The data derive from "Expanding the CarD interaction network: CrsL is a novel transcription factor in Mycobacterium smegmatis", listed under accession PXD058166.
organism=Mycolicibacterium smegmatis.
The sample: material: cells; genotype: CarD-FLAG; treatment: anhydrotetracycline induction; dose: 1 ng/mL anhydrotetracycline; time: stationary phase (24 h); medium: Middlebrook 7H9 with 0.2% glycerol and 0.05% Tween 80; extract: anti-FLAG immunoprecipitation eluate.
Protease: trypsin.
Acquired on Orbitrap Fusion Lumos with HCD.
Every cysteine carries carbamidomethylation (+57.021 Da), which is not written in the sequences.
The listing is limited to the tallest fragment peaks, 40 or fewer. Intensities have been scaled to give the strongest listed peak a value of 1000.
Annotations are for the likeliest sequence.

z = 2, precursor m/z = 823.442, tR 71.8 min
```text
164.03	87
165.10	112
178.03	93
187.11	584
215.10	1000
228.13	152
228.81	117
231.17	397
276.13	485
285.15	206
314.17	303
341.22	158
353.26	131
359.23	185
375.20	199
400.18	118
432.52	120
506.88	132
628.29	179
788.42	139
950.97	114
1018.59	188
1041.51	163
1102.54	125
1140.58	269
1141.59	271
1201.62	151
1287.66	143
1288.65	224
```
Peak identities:
231.17  y2
359.23  y3
1018.59  y9
215.10  b2
314.17  b3
628.29  b6
1041.51  b10
1140.58  b11
1287.66  b12
341.22  y3-H2O
187.11  a2
228.13  int. QV
276.13  int. FQ
285.15  int. VGQ
375.20  int. VFQ
1141.59  b11 isotope
1288.65  b12 isotope
Proposed sequence: DVVGQEGLDKVFQVL (secure)
Molecular formula: C74H120N18O24
Calculated monoisotopic mass: 1644.8723 Da
Matched intensity: 78%
Bonds covered: 7 of 14
Protein match: RNA polymerase-binding transcription factor CarD (carD, A0R561)
Taxon: Mycolicibacterium smegmatis
Precursor neutral mass: 1644.869 Da
Termini: one end was not made by the enzyme
Residues the ladder does not order: D1-V2, G4-E6, G7-K10, V14-L15